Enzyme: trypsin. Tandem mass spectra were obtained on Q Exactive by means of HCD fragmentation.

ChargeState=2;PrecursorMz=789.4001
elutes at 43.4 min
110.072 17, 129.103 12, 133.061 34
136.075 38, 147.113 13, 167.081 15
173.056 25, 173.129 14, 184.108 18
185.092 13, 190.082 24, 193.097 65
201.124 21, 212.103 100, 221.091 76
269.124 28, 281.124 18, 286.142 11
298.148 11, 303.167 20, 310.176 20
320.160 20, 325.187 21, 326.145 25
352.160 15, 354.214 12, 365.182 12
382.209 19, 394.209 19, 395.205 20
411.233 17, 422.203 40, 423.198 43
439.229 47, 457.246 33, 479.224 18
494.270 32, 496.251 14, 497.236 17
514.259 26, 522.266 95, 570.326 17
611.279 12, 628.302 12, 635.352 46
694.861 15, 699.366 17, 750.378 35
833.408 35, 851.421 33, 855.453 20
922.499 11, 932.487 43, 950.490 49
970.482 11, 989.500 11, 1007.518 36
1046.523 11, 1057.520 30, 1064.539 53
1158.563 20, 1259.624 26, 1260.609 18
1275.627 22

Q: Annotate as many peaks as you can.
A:
* 133.06 = y1+
* 190.08 = y2+
* 303.17 = y3+
* 514.26 = y5+
* 628.30 = y7+
* 286.14 = b3+
* 423.20 = b4+
* 522.27 = b5+
* 635.35 = b6+
* 750.38 = b7+
* 851.42 = b8+
* 950.49 = b9+
* 1007.52 = b10+
* 1064.54 = b11+
* 1275.63 = b13+
* 694.86 = b14++
* 173.06 = y2-NH3+
* 497.24 = y5-NH3+
* 611.28 = y7-NH3+
* 833.41 = b8-H2O+
* 932.49 = b9-H2O+
* 989.50 = b10-H2O+
* 1046.52 = b11-H2O+
* 395.21 = a4+
* 494.27 = a5+
* 922.50 = a9+
* 173.13 = int TV-CO
* 184.11 = int PN-CO
* 201.12 = int TV
* 212.10 = int PN
* 269.12 = int GPN
* 325.19 = int PNL
* 326.15 = int GGPN
* 352.16 = int DHV
* 382.21 = int GPNL
* 110.07 = imm. H

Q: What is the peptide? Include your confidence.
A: GIDHVIDTVGGPNLGN 99%